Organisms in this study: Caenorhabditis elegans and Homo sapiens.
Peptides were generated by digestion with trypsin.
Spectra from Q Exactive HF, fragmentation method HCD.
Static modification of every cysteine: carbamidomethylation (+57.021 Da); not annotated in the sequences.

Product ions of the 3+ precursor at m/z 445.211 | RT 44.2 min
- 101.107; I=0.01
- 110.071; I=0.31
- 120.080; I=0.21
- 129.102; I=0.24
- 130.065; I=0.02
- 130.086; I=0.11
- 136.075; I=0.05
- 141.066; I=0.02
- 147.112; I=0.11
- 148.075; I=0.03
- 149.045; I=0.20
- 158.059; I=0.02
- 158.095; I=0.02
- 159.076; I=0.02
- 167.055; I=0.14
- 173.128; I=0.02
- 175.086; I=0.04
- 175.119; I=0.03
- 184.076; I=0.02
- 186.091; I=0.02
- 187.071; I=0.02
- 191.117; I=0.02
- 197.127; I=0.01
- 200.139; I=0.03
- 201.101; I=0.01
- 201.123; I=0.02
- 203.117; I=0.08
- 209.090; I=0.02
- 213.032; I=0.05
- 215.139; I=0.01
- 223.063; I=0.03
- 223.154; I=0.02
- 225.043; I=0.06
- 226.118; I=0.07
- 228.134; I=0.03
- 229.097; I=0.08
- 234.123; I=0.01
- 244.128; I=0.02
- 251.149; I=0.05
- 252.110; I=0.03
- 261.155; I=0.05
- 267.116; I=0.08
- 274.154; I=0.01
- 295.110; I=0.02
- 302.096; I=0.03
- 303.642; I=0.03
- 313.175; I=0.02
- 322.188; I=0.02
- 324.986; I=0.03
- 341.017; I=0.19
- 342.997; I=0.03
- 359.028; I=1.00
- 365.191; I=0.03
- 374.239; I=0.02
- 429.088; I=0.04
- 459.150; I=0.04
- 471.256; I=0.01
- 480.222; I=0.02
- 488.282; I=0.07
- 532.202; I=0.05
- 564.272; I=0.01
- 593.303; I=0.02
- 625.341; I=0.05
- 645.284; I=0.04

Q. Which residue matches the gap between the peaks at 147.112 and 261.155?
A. The step is 114.043; asparagine (N) has residue mass 114.043 and matches it.

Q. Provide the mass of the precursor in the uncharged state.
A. By the relation M = (m/z − 1.00728) × 3, M is 1332.611 Da.

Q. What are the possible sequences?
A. M[Oxidation]FADDLHNLNK
Conf.: almost certain

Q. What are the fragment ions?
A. 147.11 y1, 261.16 y2, 374.24 y3, 488.28 y4, 625.34 y5, 313.18 y5++, 295.11 b2, 129.10 y1-H2O, 130.09 y1-NH3, 244.13 y2-NH3, 471.26 y4-NH3, 532.20 b5-CH4SO, 645.28 b6-CH4SO, 267.12 a2, 302.10 int(ADD), 365.19 int(LHN), 480.22 int(DLHN), 101.11 imm(K), 110.07 imm(H), 120.08 imm(F)

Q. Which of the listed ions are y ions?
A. y1, y2, y3, y4 and y5.

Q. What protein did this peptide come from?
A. Large ribosomal subunit protein mL51 (MRPL51, Q4U2R6, Homo sapiens), residues 102 to 112.

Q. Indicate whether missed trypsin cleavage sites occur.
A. None were missed.